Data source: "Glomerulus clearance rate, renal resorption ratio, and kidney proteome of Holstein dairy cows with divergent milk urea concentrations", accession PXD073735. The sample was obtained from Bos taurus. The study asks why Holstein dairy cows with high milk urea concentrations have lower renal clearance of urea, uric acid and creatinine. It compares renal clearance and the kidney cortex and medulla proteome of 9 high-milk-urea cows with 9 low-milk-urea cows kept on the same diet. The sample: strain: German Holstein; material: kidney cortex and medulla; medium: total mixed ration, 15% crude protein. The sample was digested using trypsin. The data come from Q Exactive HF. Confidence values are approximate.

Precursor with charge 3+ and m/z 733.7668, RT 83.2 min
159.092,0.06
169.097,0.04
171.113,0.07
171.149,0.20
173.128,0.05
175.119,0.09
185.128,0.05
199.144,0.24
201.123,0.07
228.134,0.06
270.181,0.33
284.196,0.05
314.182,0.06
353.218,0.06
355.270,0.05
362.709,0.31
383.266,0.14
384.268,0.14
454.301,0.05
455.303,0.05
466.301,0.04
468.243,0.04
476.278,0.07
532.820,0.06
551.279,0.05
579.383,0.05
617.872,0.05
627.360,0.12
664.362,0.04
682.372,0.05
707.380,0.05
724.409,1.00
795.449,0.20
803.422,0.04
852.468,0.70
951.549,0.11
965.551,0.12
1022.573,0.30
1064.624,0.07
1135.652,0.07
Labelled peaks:
- y1 +R, 175.119
- y7, 627.360
- y7^2+, 314.182
- y8 +P, 724.409
- y8^2+, 362.709
- y9 +A, 795.449
- y10 +G, 852.468
- y11 +L, 965.551
- y12 +G, 1022.573
- y13 +L, 1135.652
- b2 +VV, 199.144
- b3 +A, 270.181
- b4 +L, 383.266
- b10, 951.549
- y8-NH3, 707.380
- a2, 171.149
- a4, 355.270
- int. PA, 169.097
- int. VA, 171.113
- int. LS-CO, 173.128
- int. AL, 185.128
- int. LS, 201.123
- int. GLG, 228.134
- int. VAL, 284.196
- int. PALA, 353.218
- int. PALAL, 466.301
- int. PALALL, 579.383
Proposed peptide: VVALSEPALALLGLGAPPAAAAAR - firm, 99%
PTMs: none | Formula: C100H171N27O28 | Error: -0.1 ppm | Share of listed intensity explained: 86% | Neutral mass: 2198.279 Da | Residues whose order the peaks leave open: S5-A10, P18-A23